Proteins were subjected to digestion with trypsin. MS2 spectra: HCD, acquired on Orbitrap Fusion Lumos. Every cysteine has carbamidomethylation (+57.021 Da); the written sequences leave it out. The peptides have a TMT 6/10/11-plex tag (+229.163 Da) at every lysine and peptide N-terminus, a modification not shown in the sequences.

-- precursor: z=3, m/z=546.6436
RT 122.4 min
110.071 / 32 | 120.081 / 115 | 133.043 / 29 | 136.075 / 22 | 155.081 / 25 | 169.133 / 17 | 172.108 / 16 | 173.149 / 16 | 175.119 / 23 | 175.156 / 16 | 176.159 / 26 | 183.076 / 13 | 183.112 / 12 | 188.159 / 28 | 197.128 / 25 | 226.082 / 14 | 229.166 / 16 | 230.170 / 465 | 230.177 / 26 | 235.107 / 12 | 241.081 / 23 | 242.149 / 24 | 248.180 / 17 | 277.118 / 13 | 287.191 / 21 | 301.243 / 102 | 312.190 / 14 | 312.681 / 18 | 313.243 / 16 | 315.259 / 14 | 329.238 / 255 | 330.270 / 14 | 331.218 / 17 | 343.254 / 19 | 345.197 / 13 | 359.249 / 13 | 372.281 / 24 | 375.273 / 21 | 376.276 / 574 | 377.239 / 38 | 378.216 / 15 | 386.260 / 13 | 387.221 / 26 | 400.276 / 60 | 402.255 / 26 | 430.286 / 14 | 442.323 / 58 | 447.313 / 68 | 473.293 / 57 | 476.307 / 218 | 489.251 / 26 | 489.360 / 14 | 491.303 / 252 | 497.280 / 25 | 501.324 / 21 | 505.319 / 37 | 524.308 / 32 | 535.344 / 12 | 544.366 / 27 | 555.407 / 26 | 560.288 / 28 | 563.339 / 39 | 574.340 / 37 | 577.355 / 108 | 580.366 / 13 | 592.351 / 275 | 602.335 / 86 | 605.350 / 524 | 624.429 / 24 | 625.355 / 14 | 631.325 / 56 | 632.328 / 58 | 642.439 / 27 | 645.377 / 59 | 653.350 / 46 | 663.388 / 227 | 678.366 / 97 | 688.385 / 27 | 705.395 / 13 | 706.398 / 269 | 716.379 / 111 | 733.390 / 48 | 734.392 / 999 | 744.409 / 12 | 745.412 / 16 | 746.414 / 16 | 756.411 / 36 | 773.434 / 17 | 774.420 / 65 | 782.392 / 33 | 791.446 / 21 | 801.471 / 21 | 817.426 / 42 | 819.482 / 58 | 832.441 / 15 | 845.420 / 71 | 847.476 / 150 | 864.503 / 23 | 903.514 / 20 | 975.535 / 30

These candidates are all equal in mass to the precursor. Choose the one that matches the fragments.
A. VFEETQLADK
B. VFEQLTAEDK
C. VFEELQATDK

The answer is C. Per candidate, the matched b and y ions number 6 for A, 5 for B and 11 for C.

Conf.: very strong
Assigned peaks:
ion	m/z
imm. F	120.081
cleaved tag	230.170
int. LQ	242.149
int. FE	277.118
a1	301.243
b1	329.238
y7^3	345.197
y1-NH3	359.249
y1	376.276
y5-H2O^2	387.221
y2-H2O	473.293
b2	476.307
y2	491.303
y3-H2O	574.340
a3	577.355
y3	592.351
b3	605.350
y4-H2O	645.377
y4	663.388
a4	706.398
b4-H2O	716.379
b4	734.392
y5-H2O	773.434
y5-NH3	774.420
y5	791.446
a5	819.482
b5	847.476
b6	975.535